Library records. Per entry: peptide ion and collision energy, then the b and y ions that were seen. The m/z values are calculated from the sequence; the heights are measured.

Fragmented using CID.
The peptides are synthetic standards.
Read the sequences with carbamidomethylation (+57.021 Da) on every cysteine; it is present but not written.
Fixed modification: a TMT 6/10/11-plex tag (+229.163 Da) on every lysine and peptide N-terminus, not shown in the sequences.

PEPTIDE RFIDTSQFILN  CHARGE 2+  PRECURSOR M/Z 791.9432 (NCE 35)
[246.145, 3] y2,
[359.229, 3] y3,
[386.271, 3] b1,
[431.753, 1] b5(2+),
[475.269, 3] b6(2+),
[506.297, 3] y4,
[533.340, 2] b2,
[539.298, 19] b7(2+),
[612.832, 100] b8(2+),
[634.356, 4] y5,
[646.424, 6] b3,
[669.374, 88] b9(2+),
[721.388, 2] y6,
[725.916, 78] b10(2+),
[761.451, 65] b4,
[822.436, 5] y7,
[862.498, 3] b5,
[949.530, 3] b6,
[1077.589, 11] b7,
[1197.615, 2] y10,
[1224.657, 14] b8,
[1337.741, 13] b9,
[1450.826, 1] b10

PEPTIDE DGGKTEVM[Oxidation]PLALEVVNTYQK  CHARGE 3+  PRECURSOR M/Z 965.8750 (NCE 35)
[345.197, 10] b1,
[376.276, 21] y1,
[459.240, 3] b3,
[504.334, 25] y2,
[523.798, 14] b6(2+),
[573.332, 24] b7(2+),
[605.337, 2] y8(2+),
[646.850, 36] b8(2+),
[667.398, 41] y3,
[695.376, 5] b9(2+),
[751.918, 43] b10(2+),
[753.940, 2] y11(2+),
[768.445, 41] y4,
[787.437, 73] b11(2+),
[802.466, 8] y12(2+),
[816.498, 5] b4,
[843.979, 52] b12(2+),
[882.488, 95] y5,
[908.500, 100] b13(2+),
[917.546, 6] b5,
[981.557, 68] y6,
[1007.568, 41] b15(2+),
[1046.588, 8] b6,
[1064.590, 46] b16(2+),
[1080.625, 44] y7,
[1115.114, 27] b17(2+),
[1145.657, 17] b7,
[1196.645, 13] b18(2+),
[1209.668, 41] y8,
[1260.675, 24] b19(2+),
[1276.214, 17] y19(2+),
[1292.692, 22] b8,
[1322.752, 24] y9,
[1393.789, 16] y10,
[1502.829, 3] b10,
[1506.873, 2] y11,
[1573.866, 3] b11,
[1603.926, 11] y12,
[1686.950, 5] b12

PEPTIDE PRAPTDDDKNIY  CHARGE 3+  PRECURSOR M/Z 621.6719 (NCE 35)
[242.166, 3] b2(2+),
[376.734, 3] b5(2+),
[434.248, 100] b6(2+),
[441.250, 2] y5(2+),
[483.324, 3] b2,
[491.761, 73] b7(2+),
[549.275, 74] b8(2+),
[554.361, 2] b3,
[556.277, 3] y7(2+),
[606.801, 19] y8(2+),
[727.904, 11] b9(2+),
[766.466, 27] y4,
[768.896, 5] y11(2+),
[784.925, 58] b10(2+),
[841.467, 16] b11(2+),
[867.489, 5] b6,
[881.493, 23] y5,
[982.516, 3] b7,
[996.520, 40] y6,
[1097.542, 3] b8

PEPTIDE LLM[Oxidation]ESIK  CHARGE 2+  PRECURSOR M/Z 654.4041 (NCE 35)
[343.254, 86] b1,
[353.221, 1] y4(2+),
[376.276, 100] y1,
[426.739, 2] y5(2+),
[456.338, 69] b2,
[483.281, 4] y6(2+),
[489.360, 33] y2,
[576.392, 87] y3,
[603.374, 20] b3,
[705.434, 37] y4,
[732.416, 27] b4,
[819.448, 23] b5,
[852.470, 28] y5,
[932.532, 30] b6,
[965.554, 40] y6

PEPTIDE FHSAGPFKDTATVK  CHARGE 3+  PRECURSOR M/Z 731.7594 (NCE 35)
[301.168, 4] b3(2+),
[376.276, 32] y1,
[377.239, 29] b1,
[432.255, 1] y6(2+),
[475.344, 14] y2,
[487.258, 6] b7(2+),
[514.298, 18] b2,
[576.392, 17] y3,
[601.330, 23] b3,
[610.884, 6] y7(2+),
[647.429, 19] y4,
[665.887, 28] b8(2+),
[672.367, 24] b4,
[684.419, 4] y8(2+),
[723.401, 55] b9(2+),
[732.945, 2] y9(2+),
[748.477, 52] y5,
[761.456, 47] y10(2+),
[773.925, 9] b10(2+),
[796.974, 50] y11(2+),
[809.443, 23] b11(2+),
[826.441, 2] b6,
[840.490, 68] y12(2+),
[859.967, 8] b12(2+),
[863.504, 19] y6,
[909.020, 100] y13(2+),
[973.509, 13] b7,
[1220.761, 2] y7,
[1367.830, 2] y8,
[1445.794, 3] b9,
[1464.883, 1] y9,
[1521.904, 2] y10,
[1679.973, 1] y12

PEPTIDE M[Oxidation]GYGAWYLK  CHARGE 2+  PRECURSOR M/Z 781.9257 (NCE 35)
[376.276, 100] y1,
[652.423, 100] y3,
[838.502, 100] y4,
[966.561, 100] y6,
[1186.646, 100] y8,
[1187.576, 100] b8

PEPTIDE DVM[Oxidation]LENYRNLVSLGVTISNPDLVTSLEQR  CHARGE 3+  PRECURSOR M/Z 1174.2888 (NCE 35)
[733.384, 38] y6,
[796.919, 25] b11(2+),
[832.452, 25] y7,
[833.428, 25] b5,
[840.435, 25] b12(2+),
[864.960, 12] y16(2+),
[896.977, 12] b13(2+),
[925.488, 38] b14(2+),
[945.536, 88] y8,
[975.022, 38] b15(2+),
[1014.552, 12] y19(2+),
[1025.546, 50] b16(2+),
[1060.563, 25] y9,
[1082.088, 38] b17(2+),
[1110.534, 62] b7,
[1125.604, 62] b18(2+),
[1157.616, 100] y10,
[1271.659, 38] y11,
[1288.665, 75] b21(2+),
[1344.719, 38] y24(2+),
[1358.691, 75] y12,
[1394.741, 25] b23(2+),
[1409.241, 12] y25(2+),
[1465.783, 12] y26(2+),
[1471.775, 25] y13,
[1539.300, 25] y27(2+),
[1572.823, 62] y14,
[1588.835, 12] y28(2+),
[1592.830, 12] b11,
[1609.844, 38] b27(2+),
[1673.874, 25] b28(2+),
[1728.913, 25] y16

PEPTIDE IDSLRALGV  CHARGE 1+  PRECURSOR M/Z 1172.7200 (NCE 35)
[458.281, 8] b2,
[515.330, 2] y5,
[545.313, 4] b3,
[628.414, 3] y6,
[658.397, 5] b4,
[715.446, 100] y7,
[814.498, 16] b5,
[830.473, 5] y8,
[885.536, 4] b6,
[998.620, 9] b7,
[1055.641, 18] b8

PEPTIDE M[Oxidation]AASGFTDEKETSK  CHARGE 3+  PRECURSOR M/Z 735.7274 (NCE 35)
[376.276, 3] y1,
[377.206, 4] b1,
[448.243, 2] b2,
[463.308, 4] y2,
[519.280, 2] b3,
[525.832, 23] y5(2+),
[564.355, 9] y3,
[590.353, 100] y6(2+),
[606.312, 2] b4,
[647.866, 5] y7(2+),
[663.333, 2] b5,
[693.398, 6] y4,
[698.390, 2] y8(2+),
[756.892, 4] b10(2+),
[771.924, 2] y9(2+),
[800.435, 13] y10(2+),
[821.413, 11] b11(2+),
[843.951, 7] y11(2+),
[871.937, 3] b12(2+),
[879.470, 6] y12(2+),
[914.988, 13] y13(2+),
[915.453, 15] b13(2+),
[1026.476, 26] b8,
[1155.519, 3] b9,
[1294.725, 1] y7